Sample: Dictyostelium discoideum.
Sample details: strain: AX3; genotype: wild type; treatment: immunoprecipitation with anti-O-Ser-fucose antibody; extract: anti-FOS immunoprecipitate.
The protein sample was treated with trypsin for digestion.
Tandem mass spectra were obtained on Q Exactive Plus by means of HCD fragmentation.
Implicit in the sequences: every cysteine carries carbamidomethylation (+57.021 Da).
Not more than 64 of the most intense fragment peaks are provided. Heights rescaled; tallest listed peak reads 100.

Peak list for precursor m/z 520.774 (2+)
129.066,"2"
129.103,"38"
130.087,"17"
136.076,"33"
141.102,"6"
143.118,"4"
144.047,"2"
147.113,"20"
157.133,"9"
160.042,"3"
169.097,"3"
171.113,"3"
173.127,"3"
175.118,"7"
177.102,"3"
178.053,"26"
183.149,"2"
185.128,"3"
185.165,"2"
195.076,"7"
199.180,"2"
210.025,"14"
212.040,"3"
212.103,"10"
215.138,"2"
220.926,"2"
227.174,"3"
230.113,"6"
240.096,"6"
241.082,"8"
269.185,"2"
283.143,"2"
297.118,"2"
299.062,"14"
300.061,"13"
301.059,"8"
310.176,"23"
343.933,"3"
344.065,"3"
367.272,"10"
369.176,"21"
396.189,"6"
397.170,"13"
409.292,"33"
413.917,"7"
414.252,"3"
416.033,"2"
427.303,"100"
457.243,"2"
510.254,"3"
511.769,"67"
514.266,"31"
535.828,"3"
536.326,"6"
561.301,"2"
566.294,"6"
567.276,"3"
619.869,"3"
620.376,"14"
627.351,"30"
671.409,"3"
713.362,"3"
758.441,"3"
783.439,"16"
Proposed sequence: QEGVLGFYK [confident, 99%]
Explained intensity: 48%; Cleavages seen: 6 of 8
Peaks accounted for: 129.103 y1-H2O, 130.087 y1-NH3, 136.076 imm(Y), 143.118 int(LG-CO), 147.113 y1, 171.113 int(LG), 230.113 a2, 240.096 b2-H2O, 241.082 b2-NH3, 297.118 b3-H2O, 310.176 y2, 396.189 b4-H2O, 397.170 b4-NH3, 457.243 y3, 510.254 b5-NH3, 511.769 p-H2O^2+, 514.266 y4, 566.294 b6-H2O, 567.276 b6-NH3, 627.351 y5, 713.362 b7-H2O, 783.439 y7